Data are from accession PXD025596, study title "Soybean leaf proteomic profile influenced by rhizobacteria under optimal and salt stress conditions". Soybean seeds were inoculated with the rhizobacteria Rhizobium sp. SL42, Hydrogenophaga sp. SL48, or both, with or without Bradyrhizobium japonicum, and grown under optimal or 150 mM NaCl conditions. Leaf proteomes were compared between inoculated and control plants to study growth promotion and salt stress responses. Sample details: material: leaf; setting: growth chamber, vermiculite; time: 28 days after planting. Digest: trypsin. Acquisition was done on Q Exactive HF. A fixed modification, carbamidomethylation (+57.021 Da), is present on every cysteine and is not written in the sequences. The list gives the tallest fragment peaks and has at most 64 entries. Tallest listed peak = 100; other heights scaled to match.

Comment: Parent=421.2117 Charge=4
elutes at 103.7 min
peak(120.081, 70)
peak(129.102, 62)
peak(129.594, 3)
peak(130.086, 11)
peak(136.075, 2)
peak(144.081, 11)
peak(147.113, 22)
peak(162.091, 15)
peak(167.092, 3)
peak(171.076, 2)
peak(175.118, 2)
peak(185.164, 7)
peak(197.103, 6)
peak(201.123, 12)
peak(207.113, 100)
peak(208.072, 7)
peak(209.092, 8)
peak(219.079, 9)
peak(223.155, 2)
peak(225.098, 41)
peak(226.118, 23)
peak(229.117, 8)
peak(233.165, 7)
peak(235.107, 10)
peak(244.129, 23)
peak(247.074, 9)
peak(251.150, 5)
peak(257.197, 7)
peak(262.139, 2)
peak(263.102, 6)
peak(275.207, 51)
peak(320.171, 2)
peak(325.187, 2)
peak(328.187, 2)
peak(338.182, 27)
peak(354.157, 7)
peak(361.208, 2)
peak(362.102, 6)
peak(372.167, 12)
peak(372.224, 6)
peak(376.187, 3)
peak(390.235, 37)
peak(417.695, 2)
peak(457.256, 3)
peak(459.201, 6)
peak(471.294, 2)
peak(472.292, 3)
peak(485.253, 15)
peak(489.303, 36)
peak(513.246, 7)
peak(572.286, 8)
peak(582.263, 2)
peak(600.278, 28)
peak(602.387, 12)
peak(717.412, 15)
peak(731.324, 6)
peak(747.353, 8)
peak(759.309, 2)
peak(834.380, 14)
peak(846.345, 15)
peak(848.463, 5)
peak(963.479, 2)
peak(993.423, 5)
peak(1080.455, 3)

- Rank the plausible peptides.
  #1 SFSHLFDMDLVDKK, probability 0.99

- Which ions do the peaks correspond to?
  147.11 y1+ | 275.21 y2+ | 390.24 y3+ | 489.30 y4+ | 602.39 y5+ | 717.41 y6+ | 848.46 y7+ | 963.48 y8+ | 235.11 b2+ | 459.20 b4+ | 572.29 b5+ | 834.38 b7+ | 417.70 b7++ | 1080.46 b9+ | 129.10 y1-H2O+ | 130.09 y1-NH3+ | 257.20 y2-H2O+ | 129.59 y2-NH3++ | 372.22 y3-H2O+ | 471.29 y4-H2O+ | 207.11 a2+ | 197.10 int SH-CO | 201.12 int DL-CO | 219.08 int DM-CO | 223.16 int HL-CO | 225.10 int SH | 229.12 int DL | 244.13 int DK | 247.07 int DM | 251.15 int HL | 263.10 int FD | 320.17 int SHL-H2O | 328.19 int DLV | 338.18 int SHL | 354.16 int FSH-H2O | 362.10 int DMD | 372.17 int FSH | 376.19 int LFD | 485.25 int FSHL | 513.25 int HLFD | 120.08 immonium F

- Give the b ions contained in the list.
  b2, b4, b5, b7 and b9.

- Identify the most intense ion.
  The m/z 207.113 peak is a2+, meaning the first 2 residues (SF), charge 1+, minus CO.

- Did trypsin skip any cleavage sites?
  1 altogether: after K13.

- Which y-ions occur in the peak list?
  y1, y2, y3, y4, y5, y6, y7 and y8.